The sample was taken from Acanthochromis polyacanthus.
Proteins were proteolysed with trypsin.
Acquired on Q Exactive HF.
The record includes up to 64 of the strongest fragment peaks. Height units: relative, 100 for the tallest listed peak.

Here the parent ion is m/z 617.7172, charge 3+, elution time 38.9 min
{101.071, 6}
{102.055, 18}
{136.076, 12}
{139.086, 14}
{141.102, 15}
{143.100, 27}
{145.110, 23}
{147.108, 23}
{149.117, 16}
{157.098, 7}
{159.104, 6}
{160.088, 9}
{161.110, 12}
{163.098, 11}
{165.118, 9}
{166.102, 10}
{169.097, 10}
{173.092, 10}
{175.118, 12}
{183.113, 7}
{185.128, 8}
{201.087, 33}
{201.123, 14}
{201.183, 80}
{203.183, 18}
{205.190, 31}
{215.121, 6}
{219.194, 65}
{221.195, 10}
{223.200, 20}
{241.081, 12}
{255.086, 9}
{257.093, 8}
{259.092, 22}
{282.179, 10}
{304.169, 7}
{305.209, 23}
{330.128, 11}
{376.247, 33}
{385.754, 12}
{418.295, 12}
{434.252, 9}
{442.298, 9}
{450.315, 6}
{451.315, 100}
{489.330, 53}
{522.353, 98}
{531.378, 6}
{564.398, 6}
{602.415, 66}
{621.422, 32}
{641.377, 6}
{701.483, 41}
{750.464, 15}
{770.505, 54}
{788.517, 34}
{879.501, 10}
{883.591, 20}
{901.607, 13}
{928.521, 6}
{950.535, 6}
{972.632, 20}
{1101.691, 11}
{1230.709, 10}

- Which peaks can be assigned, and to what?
  102.06  imm. E
173.09  int(AE-CO)
183.11  int(SL-H2O)
185.13  int(LA)
201.09  int(AE)
201.12  int(SL)
241.08  int(EE-H2O)
259.09  int(EE)
305.21  tag ion
330.13  int(AEE)
376.25  b1
451.32  y1
489.33  b2
522.35  y2
602.42  b3
621.42  y3
701.48  b4
750.46  y4
770.51  b5-H2O
788.52  b5
879.50  y5
883.59  b6-H2O
901.61  b6
950.54  y6
972.63  b7
1101.69  b8
1230.71  b9

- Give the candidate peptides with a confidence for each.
  [iTRAQ8plex]-ALLVSLAEEVAK[iTRAQ8plex] (prob. 0.99)

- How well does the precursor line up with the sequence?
  Error -2.2 ppm vs. calculated m/z 617.7186.

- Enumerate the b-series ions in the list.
  b1, b2, b3, b4, b5, b6, b7, b8 and b9.

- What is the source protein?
  Fibrinogen C domain containing 1b (A0A3Q1E9W6), residues 141 to 152; it is shared, with other genes numbering 1.

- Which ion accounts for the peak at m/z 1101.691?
  That's b8 at m/z 1101.691, in other words the first 8 residues (ALLVSLAE), charge 1+.